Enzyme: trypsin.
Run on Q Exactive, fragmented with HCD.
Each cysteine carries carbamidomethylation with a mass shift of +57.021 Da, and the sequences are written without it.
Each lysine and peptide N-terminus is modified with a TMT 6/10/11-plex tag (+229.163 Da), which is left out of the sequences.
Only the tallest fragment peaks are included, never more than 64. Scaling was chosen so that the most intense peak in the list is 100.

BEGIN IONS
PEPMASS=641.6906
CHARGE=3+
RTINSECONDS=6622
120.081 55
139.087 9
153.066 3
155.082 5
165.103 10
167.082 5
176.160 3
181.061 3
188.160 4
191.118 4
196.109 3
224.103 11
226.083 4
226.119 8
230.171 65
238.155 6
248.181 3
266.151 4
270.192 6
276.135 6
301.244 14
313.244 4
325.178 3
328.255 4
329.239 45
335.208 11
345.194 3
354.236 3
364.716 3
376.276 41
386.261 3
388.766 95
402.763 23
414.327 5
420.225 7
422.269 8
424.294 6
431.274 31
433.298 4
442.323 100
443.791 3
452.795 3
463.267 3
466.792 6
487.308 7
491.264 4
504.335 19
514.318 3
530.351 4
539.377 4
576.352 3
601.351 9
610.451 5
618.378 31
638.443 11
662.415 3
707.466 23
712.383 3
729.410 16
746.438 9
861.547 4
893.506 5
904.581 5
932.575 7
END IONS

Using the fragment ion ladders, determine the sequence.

Precursor at m/z 641.6906 and 3+, hence neutral mass 1922.050 Da.

Start at 19.018 (water plus a proton) and follow the y series from the C-terminus:
y1 376.276: +357.258 = K(+229.16)
y2 504.335: +128.059 = Q
y3 618.378: +114.043 = N
y4 746.438: +128.060 = Q
y5 893.506: +147.068 = F
Subtract the last y ion from the whole peptide (MH+): 1029.55 = residues not identified by this step

Here is the b series, read from the N-terminus and starting from a proton (1.007):
b1 329.239: +328.232 = V with the terminal +229.16
b2 442.323: +113.084 = L/I
b3 539.377: +97.054 = P
b4 638.443: +99.066 = V

The complement of y 893.506 lies 392.12 from b 638.443: residues not identified by this step

Partial sequence: VLPV[392.12 Da]FQNQK. L stands for leucine or isoleucine, which have the same mass.

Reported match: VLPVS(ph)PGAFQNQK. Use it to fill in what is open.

392.12: S(ph)PGA, 392.110 by calculation
Its calculated mass is 1922.043 Da, and the precursor gives 1922.050.

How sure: confident
Fragment annotation: 376.276: y1, 504.335: y2, 618.378: y3, 746.438: y4, 893.506: y5, 329.239: b1, 442.323: b2, 539.377: b3, 638.443: b4, 487.308: y2-NH3, 601.351: y3-NH3, 729.410: y4-NH3, 707.466: b5-H3PO4, 861.547: b7-H3PO4, 932.575: b8-H3PO4, 301.244: a1, 414.327: a2, 610.451: a4, 155.082: internal PG, 226.119: internal PGA, 276.135: internal FQ, 120.081: imm F, 230.171: tag ion